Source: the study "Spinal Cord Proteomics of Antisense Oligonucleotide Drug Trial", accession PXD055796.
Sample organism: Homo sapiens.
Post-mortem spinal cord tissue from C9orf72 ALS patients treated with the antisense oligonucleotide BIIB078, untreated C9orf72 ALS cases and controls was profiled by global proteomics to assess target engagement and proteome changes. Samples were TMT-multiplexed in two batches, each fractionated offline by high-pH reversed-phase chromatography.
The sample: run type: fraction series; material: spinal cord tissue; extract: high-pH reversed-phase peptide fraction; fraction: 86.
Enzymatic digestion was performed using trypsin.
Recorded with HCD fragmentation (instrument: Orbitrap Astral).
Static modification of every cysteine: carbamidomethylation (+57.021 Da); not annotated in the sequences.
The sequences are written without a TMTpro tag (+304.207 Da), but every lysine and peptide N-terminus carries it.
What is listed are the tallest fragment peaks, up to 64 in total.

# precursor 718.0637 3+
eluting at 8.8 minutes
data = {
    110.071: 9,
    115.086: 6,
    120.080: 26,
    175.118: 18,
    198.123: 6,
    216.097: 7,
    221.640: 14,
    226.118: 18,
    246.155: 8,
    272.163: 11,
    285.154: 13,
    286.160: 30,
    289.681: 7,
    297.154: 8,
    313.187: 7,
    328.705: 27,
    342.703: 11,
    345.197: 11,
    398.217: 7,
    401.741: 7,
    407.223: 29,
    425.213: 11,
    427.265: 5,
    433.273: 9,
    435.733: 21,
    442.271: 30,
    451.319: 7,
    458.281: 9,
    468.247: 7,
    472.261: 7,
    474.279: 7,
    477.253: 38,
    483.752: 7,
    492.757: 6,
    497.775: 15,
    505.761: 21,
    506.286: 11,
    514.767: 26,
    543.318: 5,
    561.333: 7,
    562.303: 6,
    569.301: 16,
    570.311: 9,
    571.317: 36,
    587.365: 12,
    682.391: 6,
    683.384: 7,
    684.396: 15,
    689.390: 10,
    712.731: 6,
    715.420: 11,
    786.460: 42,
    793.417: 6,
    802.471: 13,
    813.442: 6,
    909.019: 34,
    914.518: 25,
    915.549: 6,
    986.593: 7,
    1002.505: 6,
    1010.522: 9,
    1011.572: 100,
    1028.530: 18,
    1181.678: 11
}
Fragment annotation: y1 +R at 175.118, y3 +LW at 474.279, y4 +L at 587.365, y5 +Q at 715.420, y6 +A at 786.460, y7 +Q at 914.518, y8 +P at 1011.572, y8^2 at 506.286, y10 +GL at 1181.678, b1 +H at 442.271, b1^2 at 221.640, b2 +E at 571.317, b2^2 at 286.160, b3 +I at 684.396, b3^2 at 342.703, b4 +E at 813.442, b4^2 at 407.223, b5^2 +G at 435.733, b7 +TG at 1028.530, b7^2 at 514.767, y8-17^2 at 497.775, b4-18^2 at 398.217, b6-18^2 at 477.253, b7-18 at 1010.522, b7-18^2 at 505.761, b8-18^2 at 562.303, a2 at 543.318, int. PQ-28 at 198.123, int. GTG at 216.097, int. PQ at 226.118, int. PQA at 297.154, int. AQL at 313.187, int. PQAQ at 425.213, immonium H at 110.071
Match: HEIEGTGLPQAQLLWR, confident
Modified residues: only the fixed ones
Elemental formula: C91[13C]7H155N25[15N]2O27
Mass error: -3.2 ppm
Neutral mass: 2151.169 Da